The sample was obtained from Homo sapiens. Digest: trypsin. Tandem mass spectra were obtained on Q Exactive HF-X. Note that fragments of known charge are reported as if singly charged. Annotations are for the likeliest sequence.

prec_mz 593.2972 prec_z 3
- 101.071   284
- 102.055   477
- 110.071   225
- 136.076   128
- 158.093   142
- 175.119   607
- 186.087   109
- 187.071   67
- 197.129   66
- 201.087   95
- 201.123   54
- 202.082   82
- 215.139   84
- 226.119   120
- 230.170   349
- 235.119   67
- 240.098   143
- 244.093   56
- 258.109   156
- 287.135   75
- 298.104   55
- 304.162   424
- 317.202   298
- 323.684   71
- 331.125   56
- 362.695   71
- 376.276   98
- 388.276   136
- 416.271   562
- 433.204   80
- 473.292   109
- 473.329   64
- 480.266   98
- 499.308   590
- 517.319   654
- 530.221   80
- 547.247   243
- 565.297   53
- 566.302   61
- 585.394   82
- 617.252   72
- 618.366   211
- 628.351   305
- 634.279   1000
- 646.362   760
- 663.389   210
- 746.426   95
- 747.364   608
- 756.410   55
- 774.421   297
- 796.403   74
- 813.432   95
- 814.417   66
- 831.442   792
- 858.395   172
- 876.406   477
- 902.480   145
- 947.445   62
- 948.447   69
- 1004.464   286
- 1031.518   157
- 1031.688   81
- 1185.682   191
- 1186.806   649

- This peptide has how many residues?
  14 residues long.

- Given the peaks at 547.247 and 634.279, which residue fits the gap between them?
  Taking the difference yields 87.032, in agreement with serine (S), residue mass 87.032.

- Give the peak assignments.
  - 175.12: y1
- 304.16: y2
- 433.20: y3
- 547.25: y4
- 634.28: y5
- 747.36: y6
- 876.41: y7
- 947.45: y8
- 1004.46: y9
- 317.20: b1
- 416.27: b2
- 517.32: b3
- 646.36: b4
- 774.42: b5
- 831.44: b6
- 902.48: b7
- 1031.52: b8
- 158.09: y1-NH3
- 287.14: y2-NH3
- 530.22: y4-NH3
- 617.25: y5-NH3
- 858.40: y7-H2O
- 499.31: b3-H2O
- 628.35: b4-H2O
- 756.41: b5-H2O
- 813.43: b6-H2O
- 814.42: b6-NH3
- 388.28: a2
- 618.37: a4
- 746.43: a5
- 186.09: int(QG)
- 201.09: int(AE)
- 201.12: int(VT)
- 202.08: int(SN)
- 240.10: int(EQ-H2O)
- 244.09: int(NE)
- 258.11: int(EQ)
- 331.13: int(SNE)
- 101.07: imm(Q)
- 102.06: imm(E)
- 230.17: cleaved tag
- 948.45: y8 iso1

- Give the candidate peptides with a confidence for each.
  (tmt)-SVTEQGAELSNEER
Est. probability: 99%
Not ruled out: none in contention